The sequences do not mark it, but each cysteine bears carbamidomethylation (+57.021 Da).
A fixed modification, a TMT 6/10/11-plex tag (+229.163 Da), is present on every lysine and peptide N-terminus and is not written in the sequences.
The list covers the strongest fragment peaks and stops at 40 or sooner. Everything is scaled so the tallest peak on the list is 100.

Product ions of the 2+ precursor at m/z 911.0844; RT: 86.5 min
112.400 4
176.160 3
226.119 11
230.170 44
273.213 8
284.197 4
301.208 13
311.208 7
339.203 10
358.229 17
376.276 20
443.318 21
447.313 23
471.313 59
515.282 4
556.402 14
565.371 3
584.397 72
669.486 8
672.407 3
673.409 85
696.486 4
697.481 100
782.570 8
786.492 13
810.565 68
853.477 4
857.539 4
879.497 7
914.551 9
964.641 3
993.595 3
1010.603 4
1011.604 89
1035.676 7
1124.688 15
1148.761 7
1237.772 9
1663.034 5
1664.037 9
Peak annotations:
  376.276 y_1
  447.313 y_2
  673.409 y_4
  786.492 y_5
  914.551 y_7
  1011.604 y_8
  1124.688 y_9
  1237.772 y_10
  301.208 b_1
  358.229 b_2
  471.313 b_3
  584.397 b_4
  697.481 b_5
  810.565 b_6
  964.641 b_8
  1035.676 b_9
  1148.761 b_10
  993.595 y_8-H2O
  273.213 a_1
  443.318 a_3
  556.402 a_4
  669.486 a_5
  782.570 a_6
  226.119 internal PGA
  284.197 internal GLI
  339.203 internal LPGA
  230.170 tag ion
Likeliest peptide: AGLILLPGALPEAK
Estimated probability: 0.99
Modified residues: only the fixed ones
Elemental formula: C80[13C]8H151N17[15N]2O21
Theoretical neutral mass: 1820.1541 Da
Precursor mass error: +0.1 ppm
Matched intensity: 92%
Bonds covered: 12 of 13
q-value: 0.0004
Source protein: Uncharacterized protein (Synpcc7942_0130, Q31S07)
Organism: Synechococcus elongatus
Measured neutral mass: 1820.154 Da

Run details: The biological material was derived from Synechococcus elongatus PCC 7942 = FACHB-805. Conditions of this sample: strain: PCC 7942; time: dusk; extract: soluble supernatant fraction. Peptides were generated by digestion with trypsin. MS instrument: Orbitrap Fusion Lumos | fragmentation: HCD.